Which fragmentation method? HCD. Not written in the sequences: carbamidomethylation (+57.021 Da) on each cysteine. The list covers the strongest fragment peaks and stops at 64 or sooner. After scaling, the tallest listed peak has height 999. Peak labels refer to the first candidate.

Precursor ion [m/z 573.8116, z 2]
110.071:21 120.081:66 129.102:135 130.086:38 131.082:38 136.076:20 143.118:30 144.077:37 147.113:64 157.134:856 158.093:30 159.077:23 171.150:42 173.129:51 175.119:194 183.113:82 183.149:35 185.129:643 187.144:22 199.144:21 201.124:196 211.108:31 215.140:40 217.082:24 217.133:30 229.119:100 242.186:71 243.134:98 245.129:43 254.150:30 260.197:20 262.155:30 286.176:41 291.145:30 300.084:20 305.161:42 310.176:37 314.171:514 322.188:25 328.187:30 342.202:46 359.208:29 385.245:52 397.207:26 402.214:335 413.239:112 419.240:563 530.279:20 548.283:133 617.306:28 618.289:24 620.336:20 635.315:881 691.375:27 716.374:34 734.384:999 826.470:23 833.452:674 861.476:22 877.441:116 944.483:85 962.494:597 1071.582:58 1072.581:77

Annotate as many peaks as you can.
175.12 y1
322.19 y2
419.24 y3
548.28 y4
635.32 y5
734.38 y6
833.45 y7
962.49 y8
185.13 b2
314.17 b3
413.24 b4
158.09 y1-NH3
305.16 y2-NH3
402.21 y3-NH3
617.31 y5-H2O
618.29 y5-NH3
716.37 y6-H2O
944.48 y8-H2O
157.13 a2
286.18 a3
385.25 a4
171.15 internal VV-CO
199.14 internal VV
201.12 internal EV-CO
211.11 internal EV-H2O
215.14 internal LE-CO
217.08 internal SE
217.13 internal PF-CO
229.12 internal EV
243.13 internal LE
245.13 internal PF
310.18 internal EVV-H2O
328.19 internal EVV
342.20 internal LEV
120.08 imm. F

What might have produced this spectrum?
ALEVVSEPFR
Reliability: secure

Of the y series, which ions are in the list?
y1, y2, y3, y4, y5, y6, y7 and y8.

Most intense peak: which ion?
m/z 734.384 represents y6, namely the last 6 residues (VSEPFR), charge 1+.

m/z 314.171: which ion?
The peak at m/z 314.171 is b3: the first 3 residues (ALE), charge 1+.